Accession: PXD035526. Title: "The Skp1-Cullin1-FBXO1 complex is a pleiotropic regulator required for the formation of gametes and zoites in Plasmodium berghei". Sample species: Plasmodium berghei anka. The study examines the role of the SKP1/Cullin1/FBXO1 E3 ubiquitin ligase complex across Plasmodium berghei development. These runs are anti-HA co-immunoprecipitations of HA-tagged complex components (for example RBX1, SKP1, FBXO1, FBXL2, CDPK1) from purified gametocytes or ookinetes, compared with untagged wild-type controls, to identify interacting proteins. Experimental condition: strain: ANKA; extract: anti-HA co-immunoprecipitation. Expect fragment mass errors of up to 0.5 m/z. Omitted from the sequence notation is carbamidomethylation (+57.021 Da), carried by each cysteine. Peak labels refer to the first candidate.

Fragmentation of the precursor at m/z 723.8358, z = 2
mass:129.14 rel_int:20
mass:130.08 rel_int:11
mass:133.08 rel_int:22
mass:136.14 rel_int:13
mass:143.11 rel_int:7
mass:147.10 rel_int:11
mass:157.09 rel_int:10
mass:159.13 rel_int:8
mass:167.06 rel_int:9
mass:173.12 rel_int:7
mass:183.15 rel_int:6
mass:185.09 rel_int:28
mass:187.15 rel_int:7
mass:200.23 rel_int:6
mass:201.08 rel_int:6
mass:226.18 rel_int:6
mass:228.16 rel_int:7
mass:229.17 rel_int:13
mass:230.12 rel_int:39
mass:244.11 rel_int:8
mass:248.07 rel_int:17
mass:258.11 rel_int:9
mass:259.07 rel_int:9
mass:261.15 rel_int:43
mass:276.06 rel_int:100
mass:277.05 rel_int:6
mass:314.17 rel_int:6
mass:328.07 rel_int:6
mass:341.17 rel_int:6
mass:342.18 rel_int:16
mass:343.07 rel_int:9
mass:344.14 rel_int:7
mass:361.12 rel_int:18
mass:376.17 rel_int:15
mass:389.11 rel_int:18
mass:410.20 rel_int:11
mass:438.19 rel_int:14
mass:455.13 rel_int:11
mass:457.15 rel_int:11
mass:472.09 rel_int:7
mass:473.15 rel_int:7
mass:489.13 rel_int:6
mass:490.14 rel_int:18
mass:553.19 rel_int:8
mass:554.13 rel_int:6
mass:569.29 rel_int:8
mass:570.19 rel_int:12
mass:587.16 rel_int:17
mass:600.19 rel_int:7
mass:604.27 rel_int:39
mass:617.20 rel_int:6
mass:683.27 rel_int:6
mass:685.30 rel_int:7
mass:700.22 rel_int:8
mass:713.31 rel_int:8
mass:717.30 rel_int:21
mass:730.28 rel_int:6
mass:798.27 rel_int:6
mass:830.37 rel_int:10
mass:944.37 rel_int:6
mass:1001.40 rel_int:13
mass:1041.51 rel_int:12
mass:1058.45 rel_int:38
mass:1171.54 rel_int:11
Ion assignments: 147.10 is y1 +K, 261.15 is y2 +N, 376.17 is y3 +N(deam), 490.14 is y4 +N, 604.27 is y5 +N, 717.30 is y6 +L, 830.37 is y7 +L, 944.37 is y8 +N, 1001.40 is y9 +G, 1058.45 is y10 +G, 1171.54 is y11 +I, 276.06 is b2 +CD, 389.11 is b3 +I, 617.20 is b6 +GGN, 730.28 is b7 +L, 129.14 is y1-H2O, 244.11 is y2-NH3, 472.09 is y4-H2O, 473.15 is y4-NH3, 587.16 is y5-NH3, 700.22 is y6-NH3, 1041.51 is y10-NH3, 258.11 is b2-H2O, 600.19 is b6-NH3, 713.31 is b7-NH3, 133.08 is a1, 248.07 is a2, 361.12 is a3
Matches:
* CDIGGNLLNNN(deam)NK	95%
Formula: C57H95N19O23S; Explained intensity: 59%; Bond coverage: 11 of 12; Precursor neutral mass: 1445.657 Da; Order not shown by the fragments: C1-D2